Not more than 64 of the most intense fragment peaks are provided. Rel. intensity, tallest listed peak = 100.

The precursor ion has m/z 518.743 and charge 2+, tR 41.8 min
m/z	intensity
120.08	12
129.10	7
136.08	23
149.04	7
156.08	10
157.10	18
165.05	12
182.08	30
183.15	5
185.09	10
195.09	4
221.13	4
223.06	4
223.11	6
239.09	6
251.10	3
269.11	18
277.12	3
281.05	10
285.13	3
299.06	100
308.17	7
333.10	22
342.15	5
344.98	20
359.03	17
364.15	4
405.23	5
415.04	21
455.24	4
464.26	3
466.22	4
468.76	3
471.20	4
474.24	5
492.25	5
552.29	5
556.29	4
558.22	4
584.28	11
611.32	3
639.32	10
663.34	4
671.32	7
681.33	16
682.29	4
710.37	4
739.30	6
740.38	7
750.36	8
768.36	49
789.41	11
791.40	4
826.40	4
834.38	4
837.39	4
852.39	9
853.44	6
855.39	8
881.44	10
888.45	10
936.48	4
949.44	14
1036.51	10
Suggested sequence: SPLGHFESY, 99%
Calculated monoisotopic mass: 1035.4662 Da; Explained intensity: 43%; Bond coverage: 8 of 8; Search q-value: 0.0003; Taxon: Homo sapiens; Precursor neutral mass: 1035.471 Da; Order not fixed by the main ion series: none
Assigned peaks: {"immonium Y": 136.08, "a2+": 157.10, "y1+": 182.08, "b2+": 185.09, "y2-H2O+": 251.10, "y2+": 269.11, "int. LGH": 308.17, "int. GHF": 342.15, "int. FES": 364.15, "int. PLGH": 405.23, "int. LGHF": 455.24, "a5+": 464.26, "y8-H2O++": 466.22, "int. GHFE": 471.20, "b5-H2O+": 474.24, "b5+": 492.25, "int. PLGHF": 552.29, "b6+": 639.32, "int. PLGHFE": 681.33, "y5+": 682.29, "y6+": 739.30, "b7-H2O+": 750.36, "b7+": 768.36, "y7-H2O+": 834.38, "b8-H2O+": 837.39, "y7+": 852.39, "b8+": 855.39, "y8+": 949.44}

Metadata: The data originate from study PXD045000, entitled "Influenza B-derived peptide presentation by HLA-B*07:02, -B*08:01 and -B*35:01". Species sampled: Homo sapiens. Sample conditions: strain: C1R.B*35:01; material: B-lymphoblastoid cells; genotype: transfected with HLA-B*35:01; treatment: uninfected; extract: HLA class I peptides immunopurified with W6/32 antibody; fraction: pool 8. The peptides were measured without protease digestion. Note that the instrument was Q Exactive.